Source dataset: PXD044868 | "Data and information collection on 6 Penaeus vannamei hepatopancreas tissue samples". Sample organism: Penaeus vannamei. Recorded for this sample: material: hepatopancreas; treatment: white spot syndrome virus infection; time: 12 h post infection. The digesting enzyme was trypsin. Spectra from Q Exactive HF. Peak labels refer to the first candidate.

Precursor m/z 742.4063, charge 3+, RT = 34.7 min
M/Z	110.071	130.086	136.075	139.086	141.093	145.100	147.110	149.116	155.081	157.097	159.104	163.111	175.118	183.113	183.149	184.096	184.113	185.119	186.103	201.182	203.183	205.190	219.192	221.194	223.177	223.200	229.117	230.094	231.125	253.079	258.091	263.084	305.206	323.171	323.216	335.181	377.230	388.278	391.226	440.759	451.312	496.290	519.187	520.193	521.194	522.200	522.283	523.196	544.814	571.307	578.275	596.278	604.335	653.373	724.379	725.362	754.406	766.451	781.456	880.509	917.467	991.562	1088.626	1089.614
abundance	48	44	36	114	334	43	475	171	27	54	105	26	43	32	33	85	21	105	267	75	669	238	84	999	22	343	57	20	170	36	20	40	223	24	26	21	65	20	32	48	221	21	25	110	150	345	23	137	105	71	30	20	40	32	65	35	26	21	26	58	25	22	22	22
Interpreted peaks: 110.071 (imm. H); 391.226 (b4²⁺); 440.759 (b5²⁺); 451.312 (y1); 496.290 (y6²⁺); 544.814 (y7²⁺); 571.307 (b2); 653.373 (y3); 766.451 (y4); 781.456 (b4); 880.509 (b5); 991.562 (y6); 1088.626 (y7)
Ranking:
1) (+304.21)-EHPLVPC(+57.02)PPQISDK(+304.21), 70%